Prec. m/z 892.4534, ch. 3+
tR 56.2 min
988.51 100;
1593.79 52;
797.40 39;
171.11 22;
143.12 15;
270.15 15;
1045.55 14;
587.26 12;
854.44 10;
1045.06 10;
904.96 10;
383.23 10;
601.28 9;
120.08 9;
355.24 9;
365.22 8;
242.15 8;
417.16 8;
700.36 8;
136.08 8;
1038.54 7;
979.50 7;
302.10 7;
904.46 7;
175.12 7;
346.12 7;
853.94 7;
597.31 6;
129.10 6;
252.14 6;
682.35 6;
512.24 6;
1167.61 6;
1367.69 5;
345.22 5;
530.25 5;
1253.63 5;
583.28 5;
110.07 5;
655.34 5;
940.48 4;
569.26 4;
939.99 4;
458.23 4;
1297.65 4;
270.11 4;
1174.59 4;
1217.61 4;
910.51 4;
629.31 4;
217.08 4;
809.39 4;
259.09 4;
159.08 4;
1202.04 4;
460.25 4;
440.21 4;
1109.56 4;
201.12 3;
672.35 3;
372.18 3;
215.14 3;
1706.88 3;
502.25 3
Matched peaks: y1 +R (175.12) | y3 +AV (345.22) | y4 +D (460.25) | y5 +H (597.31) | y8 +LSL (910.51) | y10 +EQ (1167.61) | y12 +AE (1367.69) | y14 +PE (1593.79) | y15 +L (1706.88) | y15^2 (853.94) | y16^2 +T (904.46) | y17^2 +A (939.99) | y18^2 +P (988.51) | y19^2 +L (1045.06) | y20^2 +E (1109.56) | y22^2 +SE (1217.61) | b2 +AV (171.11) | b3 +A (242.15) | b5 +SE (458.23) | b6 +E (587.26) | b7 +L (700.36) | b8 +P (797.40) | y18-H2O^2 (979.50) | b5-H2O (440.21) | b6-H2O (569.26) | b7-H2O (682.35) | a2 (143.12) | a7 (672.35) | int. AS (159.08) | int. LS (201.12) | int. TL (215.14) | int. SE (217.08) | int. PAT-H2O (252.14) | int. EE (259.09) | int. PAT (270.15) | int. SEE (346.12) | int. EEL (372.18) | int. LPAT (383.23) | int. ASEE (417.16) | imm H (110.07) | y15^2 iso1 (854.44) | y16^2 iso1 (904.96)
Putative peptide: AVASEELPATLPEAEEQLSLHDAVR [99%]
Chemical formula: C115H187N31O42 | Calculated mass: 2674.3450 Da | Cleavages seen: 16 of 24 | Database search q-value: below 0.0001 | Measured neutral mass: 2674.338 Da

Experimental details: The sample is from Scophthalmus maximus. Liver homogenised in sucrose buffer, lipid droplets purified by ultracentrifugation and washing, proteins extracted; 4D label-free LC-MS/MS on Q Exactive HF. Experimental condition: material: liver lipid droplets; time: 48 hours post-injection; treatment: PBS injection (control). Proteolysis was carried out with trypsin. Fragmentation was carried out by HCD, with Q Exactive HF as the instrument.